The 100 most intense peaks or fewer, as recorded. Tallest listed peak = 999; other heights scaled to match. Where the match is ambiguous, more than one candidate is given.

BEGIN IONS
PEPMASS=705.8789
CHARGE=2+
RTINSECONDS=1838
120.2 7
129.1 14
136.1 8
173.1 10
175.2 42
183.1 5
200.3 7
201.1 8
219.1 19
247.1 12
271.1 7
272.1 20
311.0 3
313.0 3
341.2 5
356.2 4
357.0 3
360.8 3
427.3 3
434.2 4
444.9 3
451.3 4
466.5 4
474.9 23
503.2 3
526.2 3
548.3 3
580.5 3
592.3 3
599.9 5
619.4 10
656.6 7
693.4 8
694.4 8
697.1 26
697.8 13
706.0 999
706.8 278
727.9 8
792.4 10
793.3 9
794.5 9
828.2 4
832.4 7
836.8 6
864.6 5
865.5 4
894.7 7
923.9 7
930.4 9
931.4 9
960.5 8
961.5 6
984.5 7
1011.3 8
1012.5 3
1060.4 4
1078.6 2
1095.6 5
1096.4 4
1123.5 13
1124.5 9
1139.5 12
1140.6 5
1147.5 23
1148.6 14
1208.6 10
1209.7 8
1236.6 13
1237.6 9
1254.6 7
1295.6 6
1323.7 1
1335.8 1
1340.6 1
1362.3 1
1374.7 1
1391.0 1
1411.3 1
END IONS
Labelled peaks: 175.2 [y1], 697.1 [prec-H2O^2], 1147.5 [y9-NH3], 474.9 [y7^2], 219.1 [a2], 1148.6 [y9-NH3 M+1], 1236.6 [b10], 1123.5 [b9], 247.1 [b2], 619.4 [b5], 792.4 [y6], 1208.6 [a10], 1237.6 [b10 M+1], 1124.5 [b9 M+1], 960.5 [b8], 693.4 [y5], 136.1 [imm(Y)], 271.1 [y2-NH3], 656.6 [y10^2], 832.4 [b7], 961.5 [b8 M+1], 434.2 [y3-NH3], 451.3 [y3]
Putative peptide: VFSERVNQYLR, probability 99%
Mods: none; Formula: C63H99N19O18; Calculated monoisotopic mass: 1409.7415 Da; Precursor error: +1.2 ppm; Explained intensity: 16%; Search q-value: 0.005

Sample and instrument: Enzyme: trypsin. The measurements used Orbitrap Fusion as the mass spectrometer and HCD for fragmentation. Low-resolution MS/MS; allow 0.5 m/z on fragment masses.